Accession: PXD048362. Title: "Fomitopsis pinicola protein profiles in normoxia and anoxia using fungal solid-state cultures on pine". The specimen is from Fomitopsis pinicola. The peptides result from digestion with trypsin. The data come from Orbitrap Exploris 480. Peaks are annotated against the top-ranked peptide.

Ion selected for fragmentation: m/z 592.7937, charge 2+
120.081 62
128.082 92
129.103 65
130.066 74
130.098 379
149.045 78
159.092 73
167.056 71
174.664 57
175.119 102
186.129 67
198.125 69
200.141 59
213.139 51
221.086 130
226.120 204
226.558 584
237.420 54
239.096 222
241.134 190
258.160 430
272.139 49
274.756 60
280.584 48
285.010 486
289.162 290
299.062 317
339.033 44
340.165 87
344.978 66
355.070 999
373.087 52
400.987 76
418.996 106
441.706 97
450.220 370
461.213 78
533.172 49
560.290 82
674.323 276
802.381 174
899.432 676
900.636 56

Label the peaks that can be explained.
imm. W: 159.092
y1: 175.119
a2: 258.160
y2-NH3: 272.139
y2: 289.162
y8-NH3^2: 441.706
y8^2: 450.220
y4: 461.213
y6: 674.323
y7: 802.381
y8: 899.432

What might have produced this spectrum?
  WVPQNVGDNR | 99%

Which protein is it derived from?
Isoleucine--tRNA ligase, cytoplasmic (FOMPIDRAFT_38640, S8DYD4, Fomitopsis schrenkii), residues 440 to 449.

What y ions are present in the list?
y1, y2, y4, y6, y7 and y8.

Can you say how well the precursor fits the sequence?
The calculated m/z comes out at 592.7940, for an error of -0.5 ppm.

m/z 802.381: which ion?
m/z: 802.381 | Ion: y7 | Description: the last 7 residues (QNVGDNR), charge 1+